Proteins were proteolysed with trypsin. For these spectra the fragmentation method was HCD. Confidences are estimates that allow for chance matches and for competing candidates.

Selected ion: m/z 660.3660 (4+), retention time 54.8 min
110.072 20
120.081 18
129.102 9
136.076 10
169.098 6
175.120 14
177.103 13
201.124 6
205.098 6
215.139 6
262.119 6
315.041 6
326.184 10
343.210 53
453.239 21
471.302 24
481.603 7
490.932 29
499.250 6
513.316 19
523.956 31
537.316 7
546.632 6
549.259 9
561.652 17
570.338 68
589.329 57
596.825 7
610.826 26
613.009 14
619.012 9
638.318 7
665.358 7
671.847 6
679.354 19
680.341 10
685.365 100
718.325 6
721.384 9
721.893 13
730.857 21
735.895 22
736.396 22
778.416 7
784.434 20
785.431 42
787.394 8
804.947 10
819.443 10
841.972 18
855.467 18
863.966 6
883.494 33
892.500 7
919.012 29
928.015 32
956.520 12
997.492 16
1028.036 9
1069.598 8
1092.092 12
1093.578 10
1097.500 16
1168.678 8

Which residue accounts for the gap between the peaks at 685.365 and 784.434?
That is a gap of 99.069, so it matches valine (V) (residue mass 99.068).

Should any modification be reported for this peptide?
Yes, report deamidation on Q7.

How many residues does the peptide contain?
The peptide has 25 residues.

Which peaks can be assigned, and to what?
m/z 175.120: y1 +R
m/z 343.210: y3 +PA
m/z 513.316: y5 +GI
m/z 685.365: y7 +DG
m/z 784.434: y8 +V
m/z 855.467: y9 +A
m/z 956.520: y10 +T
m/z 1069.598: y11 +L
m/z 1168.678: y12 +V
m/z 570.338: b5
m/z 610.826: b11(2+)
m/z 679.354: b12(2+) +H
m/z 453.239: b12(3+)
m/z 735.895: b13(2+) +L
m/z 490.932: b13(3+)
m/z 785.431: b14(2+) +V
m/z 523.956: b14(3+)
m/z 841.972: b15(2+) +L
m/z 561.652: b15(3+)
m/z 892.500: b16(2+) +T
m/z 928.015: b17(2+) +A
m/z 619.012: b17(3+)
m/z 1092.092: b21(2+)
m/z 326.184: y3-17
m/z 169.098: b2-17
m/z 883.494: b16-18(2+)
m/z 919.012: b17-18(2+)
m/z 215.139: internal LT
m/z 110.072: H immonium
m/z 736.396: b13(2+) M+1

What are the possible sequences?
KGLDREQ(deam)AALHHLVLTAVDGGIPAR
Certainty: 99%
Competing matches: none

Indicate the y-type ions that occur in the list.
y1, y3, y5, y7, y8, y9, y10, y11 and y12.

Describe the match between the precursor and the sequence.
The error is -0.1 ppm relative to the theoretical m/z of 660.3660.